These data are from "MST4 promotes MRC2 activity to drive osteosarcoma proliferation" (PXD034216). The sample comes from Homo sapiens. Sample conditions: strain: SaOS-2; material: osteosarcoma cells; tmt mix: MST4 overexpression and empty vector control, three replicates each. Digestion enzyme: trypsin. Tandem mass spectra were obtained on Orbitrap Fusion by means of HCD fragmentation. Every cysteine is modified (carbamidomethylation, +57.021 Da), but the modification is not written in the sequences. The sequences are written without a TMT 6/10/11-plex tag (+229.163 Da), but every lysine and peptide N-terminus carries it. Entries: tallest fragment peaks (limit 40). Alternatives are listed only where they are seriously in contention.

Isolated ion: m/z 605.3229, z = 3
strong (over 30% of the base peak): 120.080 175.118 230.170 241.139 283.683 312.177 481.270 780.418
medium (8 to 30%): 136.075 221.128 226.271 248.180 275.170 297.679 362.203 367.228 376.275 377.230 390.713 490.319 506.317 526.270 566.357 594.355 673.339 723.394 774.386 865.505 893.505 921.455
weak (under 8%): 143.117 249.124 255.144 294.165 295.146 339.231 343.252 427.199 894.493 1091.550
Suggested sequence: HNIEGIFTFVDHR
Match probability: 0.99
Other possibilities: none found
Mods: only the fixed ones
Formula: C80[13C]4H125N22[15N]O22
Monoisotopic mass: 1812.9474 Da
Precursor error: -0.3 ppm
Matched intensity: 76%
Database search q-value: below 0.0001
Stretches of unproven order: none
Fragment annotation: 120.080: Imm-F; 175.118: y1; 221.128: int. FT-CO; 230.170: tag ion; 241.139: b2 2+; 249.124: int. FT; 294.165: y2-H2O; 297.679: b3 2+; 312.177: y2; 339.231: a1; 362.203: b4 2+; 367.228: b1; 390.713: b5 2+; 427.199: y3; 481.270: b2; 526.270: y4; 566.357: a3; 594.355: b3; 673.339: y5; 723.394: b4; 774.386: y6; 780.418: b5; 865.505: a6; 893.505: b6; 921.455: y7; 1091.550: y9